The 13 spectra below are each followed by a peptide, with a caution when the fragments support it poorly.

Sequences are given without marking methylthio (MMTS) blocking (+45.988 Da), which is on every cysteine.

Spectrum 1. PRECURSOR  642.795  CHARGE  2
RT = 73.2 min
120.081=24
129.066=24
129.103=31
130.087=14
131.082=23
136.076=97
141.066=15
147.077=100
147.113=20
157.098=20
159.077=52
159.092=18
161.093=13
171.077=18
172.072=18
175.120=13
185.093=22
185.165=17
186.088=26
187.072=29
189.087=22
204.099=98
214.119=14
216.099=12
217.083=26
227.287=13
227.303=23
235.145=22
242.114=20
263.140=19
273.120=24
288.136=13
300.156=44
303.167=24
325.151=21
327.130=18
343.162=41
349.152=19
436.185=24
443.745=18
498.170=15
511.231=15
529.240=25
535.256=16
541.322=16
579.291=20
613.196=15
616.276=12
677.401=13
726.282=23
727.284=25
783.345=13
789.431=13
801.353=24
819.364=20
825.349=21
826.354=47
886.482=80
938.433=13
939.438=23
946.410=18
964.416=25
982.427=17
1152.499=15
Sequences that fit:
* GASEIVLDSCDK selected as M+2 - fairly confident
What each peak is:
b2 129.066
y1-H2O 129.103
y1-NH3 130.087
y1 147.113
b3 216.099
b4-H2O 327.130
y4 498.170
y5 613.196
y6 726.282
y6 M+1 727.284
y7 825.349
y7 M+1 826.354
y8 938.433
y8 M+1 939.438

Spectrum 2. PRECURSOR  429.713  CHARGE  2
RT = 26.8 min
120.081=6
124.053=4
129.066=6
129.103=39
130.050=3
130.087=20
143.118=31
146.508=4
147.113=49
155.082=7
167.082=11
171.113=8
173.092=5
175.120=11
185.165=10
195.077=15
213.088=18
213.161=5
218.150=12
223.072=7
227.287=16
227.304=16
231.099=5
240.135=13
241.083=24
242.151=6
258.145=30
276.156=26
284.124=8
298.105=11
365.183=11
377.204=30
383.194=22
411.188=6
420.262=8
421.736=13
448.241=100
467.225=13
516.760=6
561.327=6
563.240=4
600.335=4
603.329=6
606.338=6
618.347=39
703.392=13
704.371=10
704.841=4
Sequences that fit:
* EE[-18.0106]GLATEK - tentative
* E[-18.0106]EGLATEK - tentative
The doubt is over which residue is modified.
What each peak is, taking the likeliest candidate:
y1-H2O 129.103
y1-NH3 130.087
internal GL-CO 143.118
y1 147.113
internal AT-H2O 155.082
internal GL 171.113
internal AT 173.092
a2 213.088
b2-H2O 223.072
internal TE 231.099
b2 241.083
internal GLA 242.151
y2-H2O 258.145
y2 276.156
b3 298.105
y3 377.204
a4 383.194
b4 411.188
y4 448.241
y5 561.327
y6-H2O 600.335
y6 618.347

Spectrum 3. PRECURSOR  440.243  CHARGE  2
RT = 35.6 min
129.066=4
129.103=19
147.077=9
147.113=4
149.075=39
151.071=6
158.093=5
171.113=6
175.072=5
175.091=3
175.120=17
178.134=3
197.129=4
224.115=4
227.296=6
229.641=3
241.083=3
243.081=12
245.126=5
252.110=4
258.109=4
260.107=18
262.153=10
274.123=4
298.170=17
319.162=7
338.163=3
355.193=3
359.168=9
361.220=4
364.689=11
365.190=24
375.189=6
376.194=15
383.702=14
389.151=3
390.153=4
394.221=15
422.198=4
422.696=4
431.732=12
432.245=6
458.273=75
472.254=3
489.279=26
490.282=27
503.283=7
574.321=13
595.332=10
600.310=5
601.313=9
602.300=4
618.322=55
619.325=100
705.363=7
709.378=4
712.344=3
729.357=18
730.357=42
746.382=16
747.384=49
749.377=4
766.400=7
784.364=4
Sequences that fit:
* LGNHPVSR - confident
What each peak is:
y1-NH3 158.093
b2 171.113
y1 175.120
y4++ 229.641
y2-NH3 245.126
y2 262.153
y5++ 298.170
y6++ 355.193
y3 361.220
y7-NH3++ 375.189
y7++ 383.702
parent-NH3++ 431.732
y4 458.273
y5 595.332
b6-NH3 601.313
b7 705.363
y6 709.378
y7-NH3 749.377
y7 766.400

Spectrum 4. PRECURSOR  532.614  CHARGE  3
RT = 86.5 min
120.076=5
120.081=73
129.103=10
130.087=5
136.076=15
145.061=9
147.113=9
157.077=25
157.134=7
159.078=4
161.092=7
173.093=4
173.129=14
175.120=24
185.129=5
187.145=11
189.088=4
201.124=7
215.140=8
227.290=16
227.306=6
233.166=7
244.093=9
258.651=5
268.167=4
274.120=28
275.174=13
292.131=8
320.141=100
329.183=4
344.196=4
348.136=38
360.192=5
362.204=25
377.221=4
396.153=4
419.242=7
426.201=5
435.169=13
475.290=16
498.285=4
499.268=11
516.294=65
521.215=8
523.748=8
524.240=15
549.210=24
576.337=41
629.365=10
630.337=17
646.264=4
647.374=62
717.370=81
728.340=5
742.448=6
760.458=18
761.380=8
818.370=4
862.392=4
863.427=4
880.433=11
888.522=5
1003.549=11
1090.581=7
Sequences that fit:
* GSFITSN[+0.9840]GALATLSGAK - fairly confident
What each peak is:
immonium F 120.081
y1-H2O 129.103
y1-NH3 130.087
b2 145.061
y1 147.113
y4-NH3++ 173.093
y2-NH3 201.124
internal N[+0.9840]GA 244.093
b3-H2O 274.120
y3 275.174
b3 292.131
internal LSGA 329.183
y4-H2O 344.196
y4 362.204
y5 475.290
y6 576.337
y7-H2O 629.365
y7 647.374
y8-H2O 742.448
y8 760.458
b9-H2O 818.370
y10 888.522
y11 1003.549
y12 1090.581

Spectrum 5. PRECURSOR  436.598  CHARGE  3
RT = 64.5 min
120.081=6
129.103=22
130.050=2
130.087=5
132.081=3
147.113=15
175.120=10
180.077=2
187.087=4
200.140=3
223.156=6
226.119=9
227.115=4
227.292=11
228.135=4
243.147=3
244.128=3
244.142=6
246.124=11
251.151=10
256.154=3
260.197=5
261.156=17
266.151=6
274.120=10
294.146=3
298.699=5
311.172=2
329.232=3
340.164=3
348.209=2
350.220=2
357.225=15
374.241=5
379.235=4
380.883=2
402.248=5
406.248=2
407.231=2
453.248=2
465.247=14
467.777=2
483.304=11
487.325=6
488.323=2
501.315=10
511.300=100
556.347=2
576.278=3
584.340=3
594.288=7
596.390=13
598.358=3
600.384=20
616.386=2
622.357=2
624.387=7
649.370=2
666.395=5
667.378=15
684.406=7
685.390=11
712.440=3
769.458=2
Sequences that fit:
* SRIPGIQS[-18.0106]LINK - fairly confident
What each peak is:
y1-H2O 129.103
y1-NH3 130.087
y1 147.113
internal IN-CO 200.140
b2-NH3 227.115
internal IN 228.135
y2-H2O 243.147
y2-NH3 244.128
b2 244.142
b5++ 256.154
y2 261.156
internal IQS[-18.0106] 311.172
a3 329.232
b3 357.225
y3 374.241
internal PGIQS[-18.0106] 465.247
b9++ 467.777
a5 483.304
y4 487.325
b5 511.300
y5 556.347
a6 596.390
b6 624.387
y6-H2O 666.395
y6-NH3 667.378
y6 684.406

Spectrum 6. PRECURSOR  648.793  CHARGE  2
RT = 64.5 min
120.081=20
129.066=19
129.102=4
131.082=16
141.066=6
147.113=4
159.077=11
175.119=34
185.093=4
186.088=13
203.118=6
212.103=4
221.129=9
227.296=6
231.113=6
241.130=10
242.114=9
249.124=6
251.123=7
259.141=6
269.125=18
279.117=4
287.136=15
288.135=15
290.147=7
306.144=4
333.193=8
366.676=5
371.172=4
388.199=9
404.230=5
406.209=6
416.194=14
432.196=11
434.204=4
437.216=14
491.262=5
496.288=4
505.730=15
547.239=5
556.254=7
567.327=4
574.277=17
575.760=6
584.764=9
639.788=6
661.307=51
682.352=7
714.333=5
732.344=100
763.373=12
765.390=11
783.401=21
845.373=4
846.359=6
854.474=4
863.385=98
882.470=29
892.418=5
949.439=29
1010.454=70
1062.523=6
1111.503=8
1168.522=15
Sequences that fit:
* GAGTFMASHFDR - confident
What each peak is:
immonium F 120.081
b2 129.066
internal GT-CO 131.082
internal GT-H2O 141.066
internal GT 159.077
y1 175.119
b3 186.088
internal TF-CO 221.129
internal TF-H2O 231.113
internal TF 249.124
internal FM-CO 251.123
a4 259.141
b4-H2O 269.125
internal FM 279.117
b4 287.136
internal GTF-H2O 288.135
y2 290.147
internal GTF 306.144
y6++ 366.676
a5 406.209
b5-H2O 416.194
y7++ 432.196
b5 434.204
y3 437.216
y8++ 505.730
b6-H2O 547.239
y9++ 556.254
y4 574.277
y10-H2O++ 575.760
y10++ 584.764
parent-H2O++ 639.788
y5 661.307
y6-H2O 714.333
y6 732.344
y7-H2O 845.373
y7-NH3 846.359
y7 863.385
y8 1010.454
y9 1111.503
y10 1168.522

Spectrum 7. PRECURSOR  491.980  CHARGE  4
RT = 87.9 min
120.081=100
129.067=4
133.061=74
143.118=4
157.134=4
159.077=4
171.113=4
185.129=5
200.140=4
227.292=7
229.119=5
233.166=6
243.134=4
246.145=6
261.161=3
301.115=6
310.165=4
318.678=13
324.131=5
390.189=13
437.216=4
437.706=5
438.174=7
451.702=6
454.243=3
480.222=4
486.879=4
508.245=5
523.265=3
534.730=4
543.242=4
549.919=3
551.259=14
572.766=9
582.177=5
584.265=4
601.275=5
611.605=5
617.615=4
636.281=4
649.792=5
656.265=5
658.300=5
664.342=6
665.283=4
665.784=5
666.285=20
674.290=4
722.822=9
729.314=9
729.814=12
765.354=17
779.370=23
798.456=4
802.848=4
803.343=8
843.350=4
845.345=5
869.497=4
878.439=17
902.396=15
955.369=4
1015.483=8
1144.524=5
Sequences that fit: unassigned

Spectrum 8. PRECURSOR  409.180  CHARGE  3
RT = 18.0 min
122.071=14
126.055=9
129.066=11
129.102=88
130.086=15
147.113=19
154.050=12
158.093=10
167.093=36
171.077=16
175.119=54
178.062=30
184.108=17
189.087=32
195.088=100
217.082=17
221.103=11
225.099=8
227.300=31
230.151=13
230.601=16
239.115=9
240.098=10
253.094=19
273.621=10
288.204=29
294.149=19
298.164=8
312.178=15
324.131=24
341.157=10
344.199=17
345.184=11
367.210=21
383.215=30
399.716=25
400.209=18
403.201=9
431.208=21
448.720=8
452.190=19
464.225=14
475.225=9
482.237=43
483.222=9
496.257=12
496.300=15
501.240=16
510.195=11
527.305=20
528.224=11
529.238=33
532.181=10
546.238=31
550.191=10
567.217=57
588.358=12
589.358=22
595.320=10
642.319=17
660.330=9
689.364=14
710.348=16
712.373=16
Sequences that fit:
* GHEQDIDHM[+15.9949]K - fairly confident
What each peak is:
y1-H2O 129.102
y1-NH3 130.086
y1 147.113
a2 167.093
b2 195.088
y2-CH4SO 230.151
y4++ 273.621
y2 294.149
b3 324.131
y3-CH4SO 367.210
y3 431.208
b4 452.190
y4-CH4SO 482.237
internal HEQD 510.195
y4-H2O 528.224
y4 546.238
b5-NH3 550.191
b5 567.217
y5-CH4SO 595.320
y6-CH4SO 710.348

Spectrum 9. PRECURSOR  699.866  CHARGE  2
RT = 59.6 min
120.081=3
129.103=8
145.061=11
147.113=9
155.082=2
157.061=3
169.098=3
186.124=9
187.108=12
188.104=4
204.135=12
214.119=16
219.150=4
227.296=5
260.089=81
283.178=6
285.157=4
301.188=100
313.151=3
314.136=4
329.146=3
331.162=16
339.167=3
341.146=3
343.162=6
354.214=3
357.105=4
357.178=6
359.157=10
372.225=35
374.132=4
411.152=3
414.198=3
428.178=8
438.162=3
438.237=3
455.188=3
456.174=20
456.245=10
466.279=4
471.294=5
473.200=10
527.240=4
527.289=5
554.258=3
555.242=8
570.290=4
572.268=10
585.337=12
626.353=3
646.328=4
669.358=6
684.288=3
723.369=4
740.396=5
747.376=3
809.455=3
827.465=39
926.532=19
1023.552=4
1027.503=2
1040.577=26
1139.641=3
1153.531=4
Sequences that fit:
* SGDVNVEINVAPGK - confident
What each peak is:
y1-H2O 129.103
b2 145.061
y1 147.113
internal PG 155.082
internal AP 169.098
y2-H2O 186.124
y2-NH3 187.108
y2 204.135
internal VN 214.119
b3 260.089
y3-H2O 283.178
internal NVA 285.157
y3 301.188
internal DVN 329.146
a4 331.162
internal EIN-H2O 339.167
b4-H2O 341.146
internal NVE 343.162
y4-H2O 354.214
internal EIN 357.178
b4 359.157
y4 372.225
b5-H2O 455.188
b5-NH3 456.174
internal NVEI 456.245
y5 471.294
b5 473.200
b6-H2O 554.258
b6-NH3 555.242
b6 572.268
y6 585.337
b7-NH3 684.288
y8-H2O 809.455
y8 827.465
y9 926.532
y10-NH3 1023.552
b10 1027.503
y10 1040.577
y11 1139.641

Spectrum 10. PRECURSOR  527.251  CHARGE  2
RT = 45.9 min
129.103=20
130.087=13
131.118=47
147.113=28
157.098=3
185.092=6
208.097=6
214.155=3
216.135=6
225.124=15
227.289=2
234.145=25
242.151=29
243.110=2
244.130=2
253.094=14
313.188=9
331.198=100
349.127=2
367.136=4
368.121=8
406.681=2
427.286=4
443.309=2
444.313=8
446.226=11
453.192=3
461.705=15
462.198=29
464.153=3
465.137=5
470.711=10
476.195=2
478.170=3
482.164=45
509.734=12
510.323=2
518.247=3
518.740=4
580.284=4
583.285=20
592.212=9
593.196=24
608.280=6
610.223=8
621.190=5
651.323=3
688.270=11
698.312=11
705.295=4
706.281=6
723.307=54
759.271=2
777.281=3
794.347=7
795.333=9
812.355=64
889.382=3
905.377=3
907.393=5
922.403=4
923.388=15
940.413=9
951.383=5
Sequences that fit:
* LQNDHDPSK - confident
What each peak is:
y1-H2O 129.103
y1-NH3 130.087
y1 147.113
internal PS-CO 157.098
internal PS 185.092
a2 214.155
y2-H2O 216.135
b2-NH3 225.124
y2 234.145
b2 242.151
internal QN 243.110
internal DH 253.094
y3-H2O 313.188
y3 331.198
internal NDH 367.136
internal DHD 368.121
y7++ 406.681
y4 446.226
y8-H2O++ 461.705
y8-NH3++ 462.198
y8++ 470.711
internal NDHD 482.164
parent-H2O++ 518.247
parent-NH3++ 518.740
a5 580.284
y5 583.285
b5 608.280
y6 698.312
b6-H2O 705.295
b6-NH3 706.281
b6 723.307
y7-H2O 794.347
y7-NH3 795.333
y7 812.355
b8-H2O 889.382
b8 907.393
y8-H2O 922.403
y8-NH3 923.388
y8 940.413

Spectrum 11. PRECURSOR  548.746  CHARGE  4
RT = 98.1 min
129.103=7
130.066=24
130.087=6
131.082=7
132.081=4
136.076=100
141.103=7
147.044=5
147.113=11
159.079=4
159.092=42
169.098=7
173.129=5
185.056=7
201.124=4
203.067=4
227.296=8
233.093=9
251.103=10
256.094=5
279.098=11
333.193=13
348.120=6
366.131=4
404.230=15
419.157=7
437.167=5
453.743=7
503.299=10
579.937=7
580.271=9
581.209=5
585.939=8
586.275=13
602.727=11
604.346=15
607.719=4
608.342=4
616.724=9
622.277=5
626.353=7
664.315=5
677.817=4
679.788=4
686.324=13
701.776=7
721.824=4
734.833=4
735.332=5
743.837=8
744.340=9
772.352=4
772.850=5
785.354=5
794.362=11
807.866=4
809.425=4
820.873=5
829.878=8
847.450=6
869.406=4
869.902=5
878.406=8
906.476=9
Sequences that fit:
* YDSAPATDGSGTALGWTVAWK plus a calcium ion in place of two protons (+37.947 Da), site not determined - fairly confident
What each peak is:
y1-H2O 129.103
y1-NH3 130.087
internal SA-CO 131.082
immonium Y 136.076
internal AP-CO 141.103
y1 147.113
internal SA 159.079
immonium W 159.092
internal AP 169.098
internal TV-CO 173.129
internal DS-H2O 185.056
internal TV 201.124
internal DS 203.067
a2 251.103
b2 279.098
y2 333.193
b3-H2O 348.120
b3 366.131
y3 404.230
b4-H2O 419.157
b4 437.167
y4 503.299
y5 604.346
y14-H2O++ 734.833
y14-H2O++ M+1 735.332
y14++ 743.837
y14++ M+1 744.340
y15-H2O++ 785.354
y15++ 794.362
y16-H2O++ 820.873
y16++ 829.878
y7 847.450
y17-H2O++ 869.406
y17-H2O++ M+1 869.902
y17++ 878.406

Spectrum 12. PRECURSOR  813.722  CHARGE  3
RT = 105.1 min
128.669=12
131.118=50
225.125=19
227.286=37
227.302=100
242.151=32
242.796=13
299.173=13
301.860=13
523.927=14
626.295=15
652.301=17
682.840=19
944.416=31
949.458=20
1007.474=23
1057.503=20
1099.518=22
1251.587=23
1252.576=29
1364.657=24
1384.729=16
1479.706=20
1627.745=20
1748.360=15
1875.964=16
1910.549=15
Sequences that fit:
* LQGQDSAIFDLGHLYEEYQGR - fairly confident
What each peak is:
b2-NH3 225.125
b2 242.151
b3 299.173
y10++ 626.295
y5 652.301
y11++ 682.840
y7 944.416
y16++ 949.458
y8 1057.503
y19++ 1099.518
y10 1251.587
y11 1364.657
y12 1479.706

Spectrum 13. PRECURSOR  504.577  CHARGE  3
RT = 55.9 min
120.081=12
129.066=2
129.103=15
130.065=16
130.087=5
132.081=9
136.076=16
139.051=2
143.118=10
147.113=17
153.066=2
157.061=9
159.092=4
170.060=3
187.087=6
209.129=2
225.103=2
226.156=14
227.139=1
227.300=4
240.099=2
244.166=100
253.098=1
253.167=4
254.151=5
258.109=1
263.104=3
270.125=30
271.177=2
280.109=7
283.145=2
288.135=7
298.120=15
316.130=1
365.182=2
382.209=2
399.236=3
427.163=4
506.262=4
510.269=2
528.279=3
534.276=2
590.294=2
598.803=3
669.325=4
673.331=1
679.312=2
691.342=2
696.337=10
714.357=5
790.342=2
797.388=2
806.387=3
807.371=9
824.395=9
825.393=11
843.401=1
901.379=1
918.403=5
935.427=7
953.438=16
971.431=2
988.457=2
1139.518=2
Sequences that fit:
* EWEQK[+14.0157]QYFDPK - fairly confident
What each peak is:
immonium F 120.081
y1-H2O 129.103
y1-NH3 130.087
immonium Y 136.076
y1 147.113
immonium W 159.092
y2-H2O 226.156
y2-NH3 227.139
internal EQ-H2O 240.099
y2 244.166
internal EQ 258.109
internal FD 263.104
internal QK[+14.0157] 271.177
a2 288.135
b2-H2O 298.120
b2 316.130
internal QK[+14.0157]Q 399.236
b3-H2O 427.163
y4 506.262
internal EQK[+14.0157]Q 528.279
y8++ 534.276
y9-NH3++ 590.294
y9++ 598.803
y5 669.325
y6 797.388
b6-H2O 825.393
b6 843.401
b7-H2O 988.457

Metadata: Sample source (organism): Arabidopsis thaliana. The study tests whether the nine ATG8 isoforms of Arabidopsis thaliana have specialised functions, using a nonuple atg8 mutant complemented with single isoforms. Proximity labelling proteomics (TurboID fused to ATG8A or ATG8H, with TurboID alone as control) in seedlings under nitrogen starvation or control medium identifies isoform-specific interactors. Recorded for this sample: strain: Col-0; material: seedlings, 7-day-old; extract: streptavidin pull-down of biotinylated proteins, on-bead trypsin digest. The protease used was trypsin. Data were collected with HCD fragmentation on Orbitrap Exploris 480.